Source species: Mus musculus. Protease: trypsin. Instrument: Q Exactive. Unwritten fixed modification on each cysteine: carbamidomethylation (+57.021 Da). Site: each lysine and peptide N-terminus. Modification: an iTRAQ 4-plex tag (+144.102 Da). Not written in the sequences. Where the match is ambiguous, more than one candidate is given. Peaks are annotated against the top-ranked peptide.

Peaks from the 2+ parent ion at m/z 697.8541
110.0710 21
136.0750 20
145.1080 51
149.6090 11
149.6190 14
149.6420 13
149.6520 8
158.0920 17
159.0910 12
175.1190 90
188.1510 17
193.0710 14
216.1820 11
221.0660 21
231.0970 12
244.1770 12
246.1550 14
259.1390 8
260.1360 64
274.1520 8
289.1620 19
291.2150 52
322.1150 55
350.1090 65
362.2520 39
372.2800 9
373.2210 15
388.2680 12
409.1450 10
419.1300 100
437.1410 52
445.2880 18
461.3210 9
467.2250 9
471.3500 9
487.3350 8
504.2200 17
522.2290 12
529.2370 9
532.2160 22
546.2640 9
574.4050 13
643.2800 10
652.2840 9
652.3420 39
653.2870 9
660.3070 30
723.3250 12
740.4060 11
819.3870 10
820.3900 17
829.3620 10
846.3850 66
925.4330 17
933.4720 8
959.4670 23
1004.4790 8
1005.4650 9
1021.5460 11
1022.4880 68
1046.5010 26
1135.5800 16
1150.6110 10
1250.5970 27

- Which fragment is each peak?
  175.1190 y1, 652.3420 y5, 925.4330 y8, 1022.4880 y9, 1135.5800 y10, 260.1360 b1, 373.2210 b2, 158.0920 y1-NH3, 820.3900 y7-H2O, 1004.4790 y9-H2O, 1005.4650 y9-NH3, 136.0750 immonium Y, 145.1080 whole tag

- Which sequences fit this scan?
  DLPSADSVQYR, 99%

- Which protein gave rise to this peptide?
  MKIAA0225 protein (Nup205, Q6ZQG1), residues 631 to 641.

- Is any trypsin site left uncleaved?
  No, none.

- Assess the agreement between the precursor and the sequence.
  The error is -1.6 ppm, given a calculated m/z of 697.8552.

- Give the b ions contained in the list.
  b1 and b2.